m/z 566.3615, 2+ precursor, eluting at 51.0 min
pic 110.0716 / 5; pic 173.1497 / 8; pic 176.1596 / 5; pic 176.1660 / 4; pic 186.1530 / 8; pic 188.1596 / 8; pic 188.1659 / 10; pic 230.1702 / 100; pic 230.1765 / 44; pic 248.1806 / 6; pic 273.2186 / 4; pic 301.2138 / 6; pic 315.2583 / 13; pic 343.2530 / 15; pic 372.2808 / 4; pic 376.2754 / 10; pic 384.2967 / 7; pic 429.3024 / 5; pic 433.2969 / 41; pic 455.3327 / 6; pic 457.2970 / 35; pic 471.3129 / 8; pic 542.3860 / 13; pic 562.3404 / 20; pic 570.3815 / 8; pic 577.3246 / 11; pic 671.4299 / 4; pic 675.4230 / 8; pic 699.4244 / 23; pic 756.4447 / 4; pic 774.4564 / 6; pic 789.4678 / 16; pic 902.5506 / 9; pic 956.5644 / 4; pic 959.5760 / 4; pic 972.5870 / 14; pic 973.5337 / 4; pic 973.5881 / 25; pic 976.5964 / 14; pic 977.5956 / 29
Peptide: (+229.16)-LGLGEGK(+229.16)
Match probability: 45%
Runners-up: (+229.16)-LGGLEGK(+229.16), probability 30%; (+229.16)-IVAGEGK(+229.16), probability 10%
Explained peaks for the first candidate:
230.1702,cleaved tag
315.2583,a1
343.2530,b1
372.2808,a2
376.2754,y1
433.2969,y2
542.3860,a4
562.3404,y3
570.3815,b4
671.4299,a5
699.4244,b5
756.4447,b6
789.4678,y6

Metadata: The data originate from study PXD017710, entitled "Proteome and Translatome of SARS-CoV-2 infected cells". In terms of species, the sample is from Homo sapiens. The sample: run type: fraction series; material: cells; fraction: 5. Protein cleavage by trypsin. Data were collected with HCD fragmentation on Q Exactive HF.